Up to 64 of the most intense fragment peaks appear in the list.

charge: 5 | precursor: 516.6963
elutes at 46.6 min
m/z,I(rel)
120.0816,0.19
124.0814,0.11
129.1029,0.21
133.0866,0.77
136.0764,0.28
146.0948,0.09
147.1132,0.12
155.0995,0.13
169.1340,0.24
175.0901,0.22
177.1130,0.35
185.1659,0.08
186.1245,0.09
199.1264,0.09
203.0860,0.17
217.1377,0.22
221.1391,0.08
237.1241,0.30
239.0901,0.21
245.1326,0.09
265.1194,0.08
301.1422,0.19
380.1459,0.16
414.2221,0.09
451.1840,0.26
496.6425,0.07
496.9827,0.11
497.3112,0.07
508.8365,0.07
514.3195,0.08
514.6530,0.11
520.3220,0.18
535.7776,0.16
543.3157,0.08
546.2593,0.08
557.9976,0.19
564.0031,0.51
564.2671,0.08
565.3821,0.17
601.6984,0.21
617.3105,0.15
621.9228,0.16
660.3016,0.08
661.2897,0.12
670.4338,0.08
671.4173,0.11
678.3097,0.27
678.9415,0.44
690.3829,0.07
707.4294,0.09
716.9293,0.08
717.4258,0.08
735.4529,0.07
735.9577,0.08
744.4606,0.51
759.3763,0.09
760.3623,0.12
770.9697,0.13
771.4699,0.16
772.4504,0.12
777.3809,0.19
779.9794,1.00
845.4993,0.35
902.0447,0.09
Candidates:
1. TYDALNVLMAMNIISREKKKIK (prob. 0.99)
Mods: none; Mass error: +4.3 ppm; Intensity explained: 64%; Backbone bonds with an ion: 14 of 21; Source protein: Transcription factor Dp family member 3 (TFDP3, Q5H9I0); Location: 164-185; Taxon: Homo sapiens; Observed mass: 2578.445 Da; Residues whose order the peaks leave open: T1-Y2, S15-I21
Peak identities:
* 779.9794 = y(13)²⁺
* 744.4606 = y(12)²⁺
* 564.0031 = y(14)³⁺
* 678.9415 = y(11)²⁺
* 845.4993 = y(14)²⁺
* 237.1241 = a(2)
* 136.0764 = imm(Y)
* 678.3097 = b(6)
* 451.1840 = b(4)
* 175.0901 = MA-CO internal
* 217.1377 = LM-CO internal
* 601.6984 = y(15)³⁺
* 129.1029 = y(1)-H2O
* 777.3809 = b(7)
* 520.3220 = y(13)³⁺
* 203.0860 = MA internal
* 565.3821 = y(9)²⁺
* 380.1459 = b(3)
* 771.4699 = y(13)-NH3²⁺
* 621.9228 = y(10)²⁺
* 770.9697 = y(13)-H2O²⁺
* 772.4504 = y(20)³⁺
* 661.2897 = b(6)-NH3
* 147.1132 = y(1)
* 759.3763 = b(7)-H2O
* 245.1326 = LM internal
* 902.0447 = y(15)²⁺
* 670.4338 = y(11)-NH3²⁺
* 265.1194 = b(2)
* 735.9577 = y(12)-H2O²⁺+i
* 546.2593 = b(5)-H2O
* 660.3016 = b(6)-H2O
* 564.2671 = b(5)
* 508.8365 = y(8)²⁺
* 735.4529 = y(12)-H2O²⁺
* 496.6425 = y(12)³⁺

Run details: Taxon: Homo sapiens. Digestion protease: trypsin. Fragmented using HCD.